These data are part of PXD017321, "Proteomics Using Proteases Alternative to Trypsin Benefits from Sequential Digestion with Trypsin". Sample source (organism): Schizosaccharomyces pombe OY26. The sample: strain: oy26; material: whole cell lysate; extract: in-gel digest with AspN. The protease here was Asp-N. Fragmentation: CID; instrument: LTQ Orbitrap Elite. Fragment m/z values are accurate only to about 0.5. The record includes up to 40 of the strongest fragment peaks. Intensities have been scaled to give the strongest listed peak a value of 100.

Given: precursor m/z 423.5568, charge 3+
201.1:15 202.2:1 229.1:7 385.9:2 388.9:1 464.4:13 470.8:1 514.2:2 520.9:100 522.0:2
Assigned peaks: 464.4 (y7++), 520.9 (y8++ +L), 229.1 (b2 +DI), 201.1 (a2)
Proposed peptide: DILMQTEKKY
Confidence: low, 60%
Close rivals: another sequence or form [low, 40%]
Measured neutral mass: 1267.649 Da